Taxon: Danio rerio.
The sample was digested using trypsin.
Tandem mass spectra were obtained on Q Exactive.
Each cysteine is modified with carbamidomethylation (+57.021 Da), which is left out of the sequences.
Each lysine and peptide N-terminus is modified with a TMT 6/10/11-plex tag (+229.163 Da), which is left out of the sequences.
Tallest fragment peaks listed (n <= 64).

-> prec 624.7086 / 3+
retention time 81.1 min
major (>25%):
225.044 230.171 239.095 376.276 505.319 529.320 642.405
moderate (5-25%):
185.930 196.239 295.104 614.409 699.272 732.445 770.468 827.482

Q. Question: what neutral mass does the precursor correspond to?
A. The m/z less the proton mass (1.00728), all multiplied by 3, is 1871.104 Da.

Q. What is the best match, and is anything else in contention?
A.
  GIEIQGISLNLEK: 99%

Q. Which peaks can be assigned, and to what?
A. 230.17 = tag ion | 376.28 = y1 | 505.32 = y2 | 529.32 = b3 | 614.41 = a4 | 642.41 = b4 | 732.45 = y4 | 770.47 = b5 | 827.48 = b6

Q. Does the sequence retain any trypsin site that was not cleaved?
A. Missed cleavages: none.

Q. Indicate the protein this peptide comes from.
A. Dihydrolipoyl dehydrogenase (dldh, Q803L1), residues 109 to 121.

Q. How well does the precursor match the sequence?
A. From the calculated m/z, 624.7117, an error of -5.0 ppm follows.